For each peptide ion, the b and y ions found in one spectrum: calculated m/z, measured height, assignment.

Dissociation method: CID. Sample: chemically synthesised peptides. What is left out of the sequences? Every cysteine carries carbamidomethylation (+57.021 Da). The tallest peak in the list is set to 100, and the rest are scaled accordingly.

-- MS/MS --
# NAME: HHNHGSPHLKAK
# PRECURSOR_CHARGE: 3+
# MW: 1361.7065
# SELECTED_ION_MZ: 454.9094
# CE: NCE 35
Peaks
974.553:2 y9
837.494:5 y8
780.473:6 y7
767.333:5 b7
693.441:58 y6
670.280:33 b6
613.331:100 y11^2
596.388:16 y5
583.248:9 b5
573.289:23 b10^2
544.802:50 y10^2
526.227:18 b4
487.780:8 y9^2
459.329:14 y4
419.251:22 y8^2
390.740:9 y7^2
389.168:11 b3
384.170:12 b7^2
347.224:52 y6^2
346.245:4 y3
335.644:51 b6^2
298.698:4 y5^2
275.125:45 b2
263.617:16 b4^2
218.150:8 y2
147.113:4 y1
138.066:2 b2^2

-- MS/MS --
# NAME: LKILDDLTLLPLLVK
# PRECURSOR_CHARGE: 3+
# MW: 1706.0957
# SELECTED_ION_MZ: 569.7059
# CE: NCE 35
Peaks
1348.845:1 b12
1138.708:6 b10
1025.624:49 b9
1009.702:1 y9
912.540:37 b8
896.618:16 y8
811.492:21 b7
797.513:8 y14^2
795.570:56 y7
781.002:8 b14^2
733.466:8 y13^2
731.468:9 b13^2
698.408:19 b6
682.486:100 y6
676.924:2 y12^2
674.926:3 b12^2
620.382:7 y11^2
618.384:2 b11^2
583.381:4 b5
569.402:4 y5
562.868:6 y10^2
513.316:69 b9^2
505.355:11 y9^2
472.349:9 y4
468.354:13 b4
456.774:32 b8^2
448.813:15 y8^2
406.250:6 b7^2
398.289:17 y7^2
359.265:21 y3
355.270:9 b3
349.708:2 b6^2
341.747:20 y6^2
292.194:1 b5^2
285.205:21 y5^2
246.181:12 y2
242.186:9 b2
234.681:1 b4^2

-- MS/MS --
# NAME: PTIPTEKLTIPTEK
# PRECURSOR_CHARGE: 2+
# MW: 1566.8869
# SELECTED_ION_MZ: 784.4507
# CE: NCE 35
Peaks
1470.841:1 y13
1421.789:3 b13
1369.794:2 y12
1292.746:2 b12
1256.710:100 y11
1191.698:1 b11
1159.657:5 y10
1094.646:52 b10
1058.609:7 y9
981.562:9 b9
929.567:15 y8
880.514:6 b8
801.472:13 y7
767.430:7 b7
735.924:6 y13^2
711.398:5 b13^2
688.388:13 y6
685.401:37 y12^2
646.877:1 b12^2
639.335:6 b6
628.858:70 y11^2
596.353:1 b11^2
587.340:8 y5
580.332:2 y10^2
547.826:1 b10^2
529.808:1 y9^2
510.292:1 b5
491.284:1 b9^2
474.256:60 y4
465.287:1 y8^2
440.761:1 b8^2
409.245:1 b4
401.239:1 y7^2
384.219:1 b7^2
377.203:4 y3
312.192:4 b3
276.155:2 y2

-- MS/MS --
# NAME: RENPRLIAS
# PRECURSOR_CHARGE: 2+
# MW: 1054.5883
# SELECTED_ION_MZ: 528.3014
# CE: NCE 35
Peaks
950.553:1 b8
899.495:24 y8
879.516:2 b7
770.452:43 y7
766.432:1 b6
656.409:46 y6
653.348:3 b5
559.356:3 y5
497.247:38 b4
475.780:100 b8^2
440.262:53 b7^2
403.255:1 y4
400.194:41 b3
385.730:1 y7^2
328.708:1 y6^2
327.178:57 b5^2
290.171:1 y3
286.151:20 b2
280.182:1 y5^2
249.127:1 b4^2
177.087:5 y2

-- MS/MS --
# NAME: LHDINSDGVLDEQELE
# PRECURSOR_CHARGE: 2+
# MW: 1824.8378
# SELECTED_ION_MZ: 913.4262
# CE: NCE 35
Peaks
1678.792:1 b15
1575.702:1 y14
1565.708:20 b14
1460.675:1 y13
1436.665:23 b13
1347.591:9 y12
1308.607:27 b12
1233.548:10 y11
1179.564:37 b11
1146.516:7 y10
1064.537:76 b10
1031.489:20 y9
974.468:4 y8
951.453:91 b9
875.399:54 y7
856.884:5 y15^2
852.385:9 b8
839.900:100 b15^2
795.363:31 b7
783.358:88 b14^2
762.315:17 y6
718.836:12 b13^2
680.336:10 b6
647.288:9 y5
593.304:11 b5
590.286:1 b11^2
532.772:1 b10^2
518.246:11 y4
479.261:7 b4
476.230:1 b9^2
390.187:3 y3
366.177:5 b3
261.145:3 y2

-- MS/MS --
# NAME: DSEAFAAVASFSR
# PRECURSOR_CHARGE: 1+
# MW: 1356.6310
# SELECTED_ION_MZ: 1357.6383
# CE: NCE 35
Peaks
1242.611:100 y12
1155.579:3 y11
1096.495:3 b11
1026.537:56 y10
955.500:6 y9
949.426:2 b10
862.394:4 b9
808.431:6 y8
791.357:11 b8
737.394:5 y7
692.289:17 b7
666.357:5 y6
621.251:6 b6
567.289:8 y5
550.214:7 b5
496.251:6 y4
409.219:4 y3
403.146:1 b4

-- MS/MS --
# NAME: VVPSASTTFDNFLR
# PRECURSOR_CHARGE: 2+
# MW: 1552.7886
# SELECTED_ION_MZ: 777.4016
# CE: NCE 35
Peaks
1379.684:1 b13
1355.659:3 y12
1266.600:1 b12
1258.606:1 y11
1171.574:1 y10
1119.532:1 b11
1100.537:3 y9
1013.505:1 y8
1005.489:1 b10
912.457:2 y7
890.462:1 b9
811.410:2 y6
743.393:1 b8
727.867:1 y13^2
678.333:100 y12^2
664.341:2 y5
642.346:1 b7
629.807:1 y11^2
550.772:1 y9^2
549.314:1 y4
541.298:1 b6
507.256:1 y8^2
454.266:1 b5
435.271:1 y3
383.229:1 b4
296.197:1 b3
288.203:1 y2

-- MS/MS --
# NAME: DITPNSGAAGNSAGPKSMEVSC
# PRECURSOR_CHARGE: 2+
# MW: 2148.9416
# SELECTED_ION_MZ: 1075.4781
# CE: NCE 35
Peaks
1971.908:1 b21
1921.838:1 y20
1884.876:2 b20
1820.790:2 y19
1785.807:3 b19
1723.737:1 y18
1656.765:3 b18
1609.694:2 y17
1525.724:1 b17
1522.662:3 y16
1465.641:2 y15
1438.692:1 b16
1394.604:7 y14
1323.567:10 y13
1310.597:1 b15
1266.545:2 y12
1213.544:2 b14
1156.523:3 b13
1152.502:4 y11
1085.486:1 b12
1065.470:2 y10
1017.965:1 y21^2
998.454:2 b11
994.433:10 y9
986.457:9 b21^2
961.423:41 y20^2
942.941:14 b20^2
937.412:5 y8
910.899:100 y19^2
893.407:4 b19^2
884.411:3 b10
862.372:1 y18^2
840.359:1 y7
828.886:3 b18^2
827.389:4 b9
805.351:1 y17^2
763.366:1 b17^2
761.835:1 y16^2
756.352:3 b8
733.324:1 y15^2
719.850:1 b16^2
712.264:1 y6
685.315:1 b7
662.287:1 y13^2
628.294:1 b6
625.232:1 y5
541.262:1 b5
494.192:1 y4
427.219:1 b4
365.149:1 y3
330.166:1 b3

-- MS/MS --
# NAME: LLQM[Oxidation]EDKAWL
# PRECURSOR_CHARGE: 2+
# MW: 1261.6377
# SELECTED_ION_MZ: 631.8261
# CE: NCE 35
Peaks
1149.561:1 y9
1131.550:5 b9
1036.477:2 y8
945.471:34 b8
908.418:5 y7
874.434:5 b7
761.383:2 y6
746.339:4 b6
632.340:1 y5
631.312:1 b5
575.284:3 y9^2
566.279:100 b9^2
518.742:15 y8^2
517.313:2 y4
502.269:3 b4
473.239:4 b8^2
454.713:1 y7^2
437.721:1 b7^2
389.218:1 y3
381.195:1 y6^2
355.234:2 b3
318.181:7 y2
227.175:1 b2

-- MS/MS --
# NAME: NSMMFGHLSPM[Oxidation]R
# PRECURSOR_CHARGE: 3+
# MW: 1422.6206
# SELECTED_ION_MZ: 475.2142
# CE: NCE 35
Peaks
918.396:1 b8
813.404:1 y7
805.312:1 b7
756.382:1 y6
668.253:1 b6
655.296:19 y11^2
625.262:1 b11^2
619.323:10 y5
611.780:84 y10^2
546.260:100 y9^2
506.239:7 y4
503.218:8 b9^2
480.740:14 y8^2
464.163:38 b4
459.702:6 b8^2
419.207:18 y3
407.205:14 y7^2
403.160:3 b7^2
378.695:6 y6^2
333.123:14 b3
322.154:1 y2
310.165:2 y5^2
210.107:1 y3^2
202.082:15 b2
175.119:3 y1